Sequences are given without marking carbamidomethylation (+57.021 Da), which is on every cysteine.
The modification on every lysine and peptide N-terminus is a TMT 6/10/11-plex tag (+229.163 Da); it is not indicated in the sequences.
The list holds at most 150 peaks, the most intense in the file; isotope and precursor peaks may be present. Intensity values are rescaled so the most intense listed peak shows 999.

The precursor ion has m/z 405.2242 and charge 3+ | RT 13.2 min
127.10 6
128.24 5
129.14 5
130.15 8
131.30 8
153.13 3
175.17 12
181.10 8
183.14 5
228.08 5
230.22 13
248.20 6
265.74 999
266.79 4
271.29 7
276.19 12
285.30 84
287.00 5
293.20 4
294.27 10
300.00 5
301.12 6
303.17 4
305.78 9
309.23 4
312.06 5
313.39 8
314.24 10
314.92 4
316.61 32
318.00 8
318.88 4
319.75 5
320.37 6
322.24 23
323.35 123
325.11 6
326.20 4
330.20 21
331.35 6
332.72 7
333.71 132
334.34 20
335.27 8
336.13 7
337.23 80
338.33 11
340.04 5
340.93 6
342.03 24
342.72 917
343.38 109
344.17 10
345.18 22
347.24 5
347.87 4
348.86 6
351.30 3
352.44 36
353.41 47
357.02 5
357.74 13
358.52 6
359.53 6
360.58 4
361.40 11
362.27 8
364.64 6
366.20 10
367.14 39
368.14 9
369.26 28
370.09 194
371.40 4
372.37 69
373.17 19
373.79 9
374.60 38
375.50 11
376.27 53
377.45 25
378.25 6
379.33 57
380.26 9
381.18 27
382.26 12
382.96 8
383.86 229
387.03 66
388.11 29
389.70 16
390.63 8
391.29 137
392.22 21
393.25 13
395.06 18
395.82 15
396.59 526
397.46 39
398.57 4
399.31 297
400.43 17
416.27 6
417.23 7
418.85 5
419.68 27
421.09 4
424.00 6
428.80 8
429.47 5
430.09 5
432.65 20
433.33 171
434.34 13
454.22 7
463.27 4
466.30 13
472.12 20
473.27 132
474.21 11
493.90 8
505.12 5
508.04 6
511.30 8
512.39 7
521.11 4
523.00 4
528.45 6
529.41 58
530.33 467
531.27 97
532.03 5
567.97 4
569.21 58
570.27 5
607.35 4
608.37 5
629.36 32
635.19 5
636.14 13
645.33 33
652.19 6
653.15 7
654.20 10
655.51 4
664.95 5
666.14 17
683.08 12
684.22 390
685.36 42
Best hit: HSDDPGK, very strong
Mods: only the fixed ones; Molecular formula: C46[13C]8H86N12[15N]2O17; Calculated monoisotopic mass: 1212.6504 Da; Precursor error: +0.3 ppm; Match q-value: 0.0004; Protein's organism: Mus musculus; Neutral mass: 1212.651 Da
Labelled peaks: y3++ (265.74) | b3++ (285.30) | y4++ (323.35) | b4-H2O++ (333.71) | b4++ (342.72) | b1 (367.14) | b1 isotope (368.14) | y1 (376.27) | b5++ (391.29) | parent-H2O+++ (399.31) | b6++ (419.68) | y2 (433.33) | y2 isotope (434.34) | y3 (530.33) | y3 isotope (531.27) | b3 (569.21) | b3 isotope (570.27) | y4 (645.33) | b4 (684.22) | b4 isotope (685.36)

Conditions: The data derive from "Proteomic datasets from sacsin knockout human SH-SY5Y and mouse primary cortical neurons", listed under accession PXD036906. Sample origin: Mus musculus. The protease here was trypsin. Which fragmentation method? CID. The fragment scans are low resolution (about ±0.5 m/z).